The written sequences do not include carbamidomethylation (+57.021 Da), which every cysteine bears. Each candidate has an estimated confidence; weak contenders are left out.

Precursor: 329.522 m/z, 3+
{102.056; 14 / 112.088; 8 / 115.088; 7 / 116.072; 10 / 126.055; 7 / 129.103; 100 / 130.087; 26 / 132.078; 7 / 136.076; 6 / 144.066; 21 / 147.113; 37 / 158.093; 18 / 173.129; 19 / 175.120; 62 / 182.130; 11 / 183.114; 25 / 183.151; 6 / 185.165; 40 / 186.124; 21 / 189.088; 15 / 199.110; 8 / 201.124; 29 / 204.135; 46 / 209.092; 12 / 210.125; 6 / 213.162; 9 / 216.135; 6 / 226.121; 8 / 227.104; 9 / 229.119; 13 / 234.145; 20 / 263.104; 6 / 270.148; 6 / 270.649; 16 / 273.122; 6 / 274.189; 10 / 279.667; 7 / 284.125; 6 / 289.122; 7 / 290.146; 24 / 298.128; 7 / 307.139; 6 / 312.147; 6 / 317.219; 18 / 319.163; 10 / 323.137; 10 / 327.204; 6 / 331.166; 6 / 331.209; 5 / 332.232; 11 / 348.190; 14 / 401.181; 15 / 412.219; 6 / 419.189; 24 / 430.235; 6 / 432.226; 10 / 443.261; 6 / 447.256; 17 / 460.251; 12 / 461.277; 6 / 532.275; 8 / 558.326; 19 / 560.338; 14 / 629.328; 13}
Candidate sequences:
1. VIDTPEGKK	98%
Mods: none; Elemental formula: C43H75N11O15; Theoretical neutral mass: 985.5444 Da; Matched intensity: 29%; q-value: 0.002; Protein: Glycogen phosphorylase (Glyp, Q9XTL9); Precursor neutral mass: 985.544 Da; Residues whose order the peaks leave open: V1-I2, D3-T4, G7-K8
Peaks accounted for:
{102.056; 14 = Imm-E / 112.088; 8 = ? / 115.088; 7 = ? / 116.072; 10 = ? / 126.055; 7 = ? / 129.103; 100 = y1-18 / 130.087; 26 = y1-17 / 132.078; 7 = ? / 136.076; 6 = ? / 144.066; 21 = ? / 147.113; 37 = y1 / 158.093; 18 = ? / 173.129; 19 = ? / 175.120; 62 = ? / 182.130; 11 = ? / 183.114; 25 = ? / 183.151; 6 = ? / 185.165; 40 = a2 / 186.124; 21 = ? / 189.088; 15 = ? / 199.110; 8 = ? / 201.124; 29 = ? / 204.135; 46 = ? / 209.092; 12 = ? / 210.125; 6 = ? / 213.162; 9 = b2 / 216.135; 6 = ? / 226.121; 8 = ? / 227.104; 9 = ? / 229.119; 13 = ? / 234.145; 20 = ? / 263.104; 6 = ? / 270.148; 6 = ? / 270.649; 16 = ? / 273.122; 6 = ? / 274.189; 10 = ? / 279.667; 7 = y5^2 / 284.125; 6 = ? / 289.122; 7 = ? / 290.146; 24 = ? / 298.128; 7 = ? / 307.139; 6 = ? / 312.147; 6 = ? / 317.219; 18 = ? / 319.163; 10 = ? / 323.137; 10 = ? / 327.204; 6 = ? / 331.166; 6 = ? / 331.209; 5 = ? / 332.232; 11 = y3 / 348.190; 14 = ? / 401.181; 15 = ? / 412.219; 6 = b8-17^2 / 419.189; 24 = ? / 430.235; 6 = ? / 432.226; 10 = ? / 443.261; 6 = y4-18 / 447.256; 17 = ? / 460.251; 12 = ? / 461.277; 6 = y4 / 532.275; 8 = ? / 558.326; 19 = y5 / 560.338; 14 = ? / 629.328; 13 = ?}

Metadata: organism=Drosophila melanogaster. The study asks how Drosophila Neuroligin 2 (DNlg2) controls F-actin assembly at the neuromuscular junction. Mass spectrometry was used to find DNlg2-interacting proteins. One experiment used GFP-Trap pull-down of EGFP-tagged DNlg2 against a GFP-only control. The other used GST pull-downs of the extracellular and intracellular DNlg2 fragments incubated with adult fly head lysate. The sample: extract: affinity pull-down. Digestion of the proteins employed trypsin. Fragment spectra were generated by HCD and measured on Q Exactive.